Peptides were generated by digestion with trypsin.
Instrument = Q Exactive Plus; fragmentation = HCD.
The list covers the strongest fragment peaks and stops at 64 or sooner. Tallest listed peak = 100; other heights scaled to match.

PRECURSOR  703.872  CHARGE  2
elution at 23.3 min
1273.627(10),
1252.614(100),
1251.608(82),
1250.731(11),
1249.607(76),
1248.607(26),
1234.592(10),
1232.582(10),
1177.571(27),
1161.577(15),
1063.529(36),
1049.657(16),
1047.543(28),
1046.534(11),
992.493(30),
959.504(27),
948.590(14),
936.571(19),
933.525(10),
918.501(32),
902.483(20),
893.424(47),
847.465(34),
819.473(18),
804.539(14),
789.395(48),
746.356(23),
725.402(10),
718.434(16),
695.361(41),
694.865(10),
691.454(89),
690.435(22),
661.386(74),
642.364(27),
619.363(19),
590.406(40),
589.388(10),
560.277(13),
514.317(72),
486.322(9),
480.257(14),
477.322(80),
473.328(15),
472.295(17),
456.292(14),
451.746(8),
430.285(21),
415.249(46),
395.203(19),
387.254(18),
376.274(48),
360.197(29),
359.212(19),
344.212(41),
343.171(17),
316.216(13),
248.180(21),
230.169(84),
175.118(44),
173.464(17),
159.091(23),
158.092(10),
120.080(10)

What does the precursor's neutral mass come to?
First m/z − 1.00728, then × 2: 1405.729 Da.

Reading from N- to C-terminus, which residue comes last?
The residue is arginine (R).

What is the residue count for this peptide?
Residue count: 10.

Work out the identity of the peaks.
immonium F at 120.08; y1-NH3 at 158.09; immonium W at 159.09; y1 at 175.12; tag ion at 230.17; a1 at 316.22; y3-NH3 at 343.17; b1 at 344.21; y3 at 360.20; a2 at 387.25; b2 at 415.25; a3 at 486.32; b3 at 514.32; y5 at 560.28; b4 at 661.39; precursor-H2O++ at 694.87; precursor-NH3++ at 695.36; y6 at 746.36; a5 at 819.47; b5 at 847.47; y7 at 893.42; b6 at 918.50; y8 at 992.49; b7 at 1047.54; y9 at 1063.53; b8 at 1161.58

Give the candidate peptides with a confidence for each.
#1 [TMT6plex]-NAVFWAENAR (0.99)

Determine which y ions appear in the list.
y1, y3, y5, y6, y7, y8 and y9.

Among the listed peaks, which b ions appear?
b1, b2, b3, b4, b5, b6, b7 and b8.